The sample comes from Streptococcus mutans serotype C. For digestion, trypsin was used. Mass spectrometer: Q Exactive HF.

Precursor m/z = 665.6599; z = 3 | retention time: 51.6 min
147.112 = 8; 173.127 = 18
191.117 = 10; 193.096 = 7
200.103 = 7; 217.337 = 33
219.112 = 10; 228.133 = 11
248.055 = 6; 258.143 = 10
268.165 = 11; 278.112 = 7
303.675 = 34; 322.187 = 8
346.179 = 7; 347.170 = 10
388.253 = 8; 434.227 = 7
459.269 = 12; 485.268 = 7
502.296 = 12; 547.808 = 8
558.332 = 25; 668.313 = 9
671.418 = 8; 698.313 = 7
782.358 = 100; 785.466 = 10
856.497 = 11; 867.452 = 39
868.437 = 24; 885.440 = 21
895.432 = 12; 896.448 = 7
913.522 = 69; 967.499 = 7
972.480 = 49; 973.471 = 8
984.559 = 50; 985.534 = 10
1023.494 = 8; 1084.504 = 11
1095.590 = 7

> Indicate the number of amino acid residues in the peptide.
Residues: 16.

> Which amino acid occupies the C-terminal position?
K (lysine).

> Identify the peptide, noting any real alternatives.
FRNYSNLQSGYYNLQK
Assignment confidence: secure

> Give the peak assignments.
782.358,b6
972.480,y8
885.440,y7
502.296,y4
895.432,b7
258.143,y2-NH3
668.313,b5
388.253,y3
147.112,y1
1023.494,b8
485.268,y4-NH3
Likely co-fragmented peptide: FAQAGANIVLNGR [z=2] - b2 219.112, y3 346.179, b3 347.170, y5 558.332, y6 671.418, y8 856.497, y9 913.522, y10 984.559